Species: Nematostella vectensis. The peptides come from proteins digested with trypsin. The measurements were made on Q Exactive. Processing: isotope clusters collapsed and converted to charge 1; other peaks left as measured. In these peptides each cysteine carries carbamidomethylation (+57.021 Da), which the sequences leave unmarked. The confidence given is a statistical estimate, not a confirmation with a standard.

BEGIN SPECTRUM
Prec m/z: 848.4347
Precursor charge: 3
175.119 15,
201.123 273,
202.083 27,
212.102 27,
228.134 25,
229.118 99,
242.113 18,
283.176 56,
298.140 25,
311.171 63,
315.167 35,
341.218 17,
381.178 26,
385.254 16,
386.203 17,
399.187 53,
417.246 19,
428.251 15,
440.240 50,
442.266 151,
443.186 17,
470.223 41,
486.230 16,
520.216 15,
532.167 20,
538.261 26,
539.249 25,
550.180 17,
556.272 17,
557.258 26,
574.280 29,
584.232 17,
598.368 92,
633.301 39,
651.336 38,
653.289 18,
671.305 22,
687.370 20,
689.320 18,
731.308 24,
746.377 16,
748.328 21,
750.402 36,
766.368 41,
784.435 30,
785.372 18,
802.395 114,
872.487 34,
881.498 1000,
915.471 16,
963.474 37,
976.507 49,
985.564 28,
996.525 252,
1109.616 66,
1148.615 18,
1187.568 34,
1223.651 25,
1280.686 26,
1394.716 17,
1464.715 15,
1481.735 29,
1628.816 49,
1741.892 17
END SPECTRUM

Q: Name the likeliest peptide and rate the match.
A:
* DISTASNIIFSNGNLDPWRPGGVL (prob. 0.99)

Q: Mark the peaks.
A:
y(5): 442.266
y(6): 598.368
y(7): 784.435
y(8): 881.498
y(9): 996.525
y(10): 1109.616
y(11): 1223.651
y(12): 1280.686
y(13): 1394.716
y(14): 1481.735
y(15): 1628.816
y(16): 1741.892
b(2): 229.118
b(7): 689.320
b(8): 802.395
b(9): 915.471
y(14)-NH3: 1464.715
y(18)-NH3^2: 976.507
b(3)-H2O: 298.140
b(4)-H2O: 399.187
b(5)-H2O: 470.223
b(6)-H2O: 557.258
b(7)-H2O: 671.305
b(8)-NH3: 785.372
a(2): 201.123
int. SN: 202.083
int. PGG: 212.102
int. NI: 228.134
int. PGGV: 311.171
int. SNI: 315.167
int. NII: 341.218
int. ASNI: 386.203
int. SNII: 428.251
int. PWR: 440.240
int. PWRPGG: 651.336

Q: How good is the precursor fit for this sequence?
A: Expected m/z 848.4345; deviation +0.3 ppm.